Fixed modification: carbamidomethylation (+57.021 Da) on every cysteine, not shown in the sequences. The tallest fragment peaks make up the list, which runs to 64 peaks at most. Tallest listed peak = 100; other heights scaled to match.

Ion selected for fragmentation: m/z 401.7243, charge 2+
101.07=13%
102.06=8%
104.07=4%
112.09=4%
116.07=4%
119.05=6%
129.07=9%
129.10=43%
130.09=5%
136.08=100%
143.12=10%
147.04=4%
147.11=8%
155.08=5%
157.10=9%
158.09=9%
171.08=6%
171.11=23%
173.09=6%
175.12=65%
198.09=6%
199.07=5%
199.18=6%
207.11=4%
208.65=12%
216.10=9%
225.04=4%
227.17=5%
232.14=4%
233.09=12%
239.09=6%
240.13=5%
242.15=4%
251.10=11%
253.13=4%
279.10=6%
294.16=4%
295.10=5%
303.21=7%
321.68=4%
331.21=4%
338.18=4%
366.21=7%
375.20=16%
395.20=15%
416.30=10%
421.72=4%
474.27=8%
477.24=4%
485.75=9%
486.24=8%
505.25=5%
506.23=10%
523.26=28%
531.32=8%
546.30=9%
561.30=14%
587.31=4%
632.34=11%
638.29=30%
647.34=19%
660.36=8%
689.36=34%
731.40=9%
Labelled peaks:
y1-H2O 129.10
y1-NH3 130.09
a2 143.12
y1 147.11
b2 171.11
b3 242.15
y4 375.20
y5 474.27
y6 561.30
y7 632.34
y8 689.36
Interpretation: LGASVGGNK
Match probability: 99%
Lower-ranked matches: -
Precursor mass error: -0.5 ppm; Matched intensity: 24%; Cleavages seen: 6 of 8; Taxon: Marchantia polymorpha; Neutral mass: 801.434 Da; Residues the ladder does not order: G6-N8

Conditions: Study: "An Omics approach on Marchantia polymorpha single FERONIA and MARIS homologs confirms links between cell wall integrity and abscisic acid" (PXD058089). The material is from Marchantia polymorpha. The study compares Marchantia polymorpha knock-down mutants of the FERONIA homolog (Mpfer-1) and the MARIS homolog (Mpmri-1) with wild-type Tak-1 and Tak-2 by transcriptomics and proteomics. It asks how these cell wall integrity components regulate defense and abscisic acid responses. Recorded for this sample: run type: fraction series; material: thallus with rhizoids; pooled conditions: Tak-1, Tak-2, Mpfer-1, Mpmri-1; extract: strong cation exchange fractionation; fraction: SCX fraction 6. The peptides come from proteins digested with trypsin. Acquisition: HCD on Q Exactive Plus.